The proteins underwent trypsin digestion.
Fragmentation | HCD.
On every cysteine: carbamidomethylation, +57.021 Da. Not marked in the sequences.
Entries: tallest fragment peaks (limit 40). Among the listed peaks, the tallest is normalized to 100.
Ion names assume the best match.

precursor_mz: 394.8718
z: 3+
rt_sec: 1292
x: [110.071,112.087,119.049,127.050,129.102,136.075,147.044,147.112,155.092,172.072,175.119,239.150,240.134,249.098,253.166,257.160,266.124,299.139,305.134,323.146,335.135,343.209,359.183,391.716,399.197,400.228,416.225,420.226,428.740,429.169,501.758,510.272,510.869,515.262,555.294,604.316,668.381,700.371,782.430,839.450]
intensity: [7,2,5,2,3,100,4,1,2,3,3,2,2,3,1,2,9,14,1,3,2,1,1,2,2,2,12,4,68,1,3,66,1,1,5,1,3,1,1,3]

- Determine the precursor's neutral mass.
  1181.594 Da. Working: subtract the proton mass 1.00728 from the m/z, then multiply by 3.

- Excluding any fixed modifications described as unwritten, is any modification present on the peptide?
  No modification to report.

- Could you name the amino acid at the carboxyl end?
  Arginine (R)

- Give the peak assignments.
  112.087: imm R-NH3, 136.075: imm Y, 172.072: internal GN, 175.119: y1, 299.139: a2, 335.135: internal YGN, 343.209: y6^2+, 391.716: y7-NH3^2+, 399.197: y4-NH3, 400.228: y7^2+, 416.225: y4, 420.226: y8-NH3^2+, 428.740: y8^2+, 501.758: y9-NH3^2+, 510.272: y9^2+, 555.294: y5-NH3, 668.381: y6-NH3, 782.430: y7-NH3, 839.450: y8-NH3

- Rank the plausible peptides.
  YYGNIRPSGR
Match probability: 99%

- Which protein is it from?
  Inositol 1,4,5-trisphosphate-gated calcium channel ITPR1 (Itpr1, P11881, Mus musculus), residues 1743 to 1752.